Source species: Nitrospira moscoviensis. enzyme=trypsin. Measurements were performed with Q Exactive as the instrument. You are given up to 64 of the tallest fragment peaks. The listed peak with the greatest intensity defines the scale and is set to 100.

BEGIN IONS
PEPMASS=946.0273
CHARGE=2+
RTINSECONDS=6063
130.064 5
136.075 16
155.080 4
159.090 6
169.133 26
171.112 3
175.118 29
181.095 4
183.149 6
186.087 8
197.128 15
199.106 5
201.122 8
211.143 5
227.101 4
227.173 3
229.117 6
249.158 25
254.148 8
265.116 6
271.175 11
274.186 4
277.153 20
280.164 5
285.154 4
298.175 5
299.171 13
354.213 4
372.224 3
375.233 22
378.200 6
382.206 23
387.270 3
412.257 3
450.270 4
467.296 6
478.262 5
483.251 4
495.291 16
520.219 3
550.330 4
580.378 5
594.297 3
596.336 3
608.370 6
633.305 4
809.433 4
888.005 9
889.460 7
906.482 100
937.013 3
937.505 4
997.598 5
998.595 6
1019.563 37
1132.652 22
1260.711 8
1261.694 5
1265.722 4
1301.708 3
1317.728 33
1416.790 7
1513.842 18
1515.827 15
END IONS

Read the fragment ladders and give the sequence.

With a charge of 2+, the precursor at m/z 946.0273 amounts to 1890.040 Da as a neutral molecule.

y ions in order from the C-terminus, measured from water plus a proton (19.018):
y1 175.118: +156.100 = R
y2 274.186: +99.068 = V
y3 387.270: +113.084 = L/I
y4 550.330: +163.060 = Y
y? 809.433: +259.103 = a mass that would fit C(+57.02) + V, or M + Q
y? 906.482: +97.049 = P
y? 1019.563: +113.081 = L/I
y? 1132.652: +113.089 = L/I
y? 1260.711: +128.059 = Q
y? 1317.728: +57.017 = G
y? 1416.790: +99.062 = V
y? 1513.842: +97.052 = P
Taking the last y ion from MH+ leaves 377.21 = a gap of unknown composition

The b series goes from the N-terminus, and its starting value is a proton (1.007):
b2 277.153: +276.146 = a mass that would fit L/I + Y
b3 378.200: +101.047 = T

The steps fix [gap 276.146]TPVGQLLP[gap 259.103]YLVR, where a mass stands for residues that they leave open. L is written for L/I.

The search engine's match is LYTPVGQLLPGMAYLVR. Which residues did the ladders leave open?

- LY: calculated 276.147, observed 276.146
- GMA: calculated 259.099, observed 259.103
The whole peptide comes to 1890.044 Da, against 1890.040 measured.

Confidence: 99%
Fragment ions:
906.48  y8
1019.56  y9
1317.73  y12
175.12  y1
169.13  int. PV-CO
249.16  a2
382.21  int. PVGQ
1132.65  y10
277.15  b2
1513.84  y14
495.29  int. PVGQL
136.08  immonium Y
197.13  int. PV
299.17  int. GQL
254.15  int. PVG
186.09  int. GQ
1260.71  y11
1416.79  y13
889.46  y8-NH3
183.15  int. LP-CO
608.37  int. PVGQLL
378.20  b3
265.12  int. YT
280.16  int. TPV-H2O
298.18  int. TPV
199.11  int. TP
211.14  int. LP
181.10  int. TP-H2O
937.51  parent-NH3(2+)
285.15  int. VGQ
633.31  int. PGMAYL
274.19  y2
155.08  int. PG
809.43  y7
550.33  y4
171.11  int. TP-CO
937.01  parent-H2O(2+)
520.22  int. PGMAY
227.17  int. LL
387.27  y3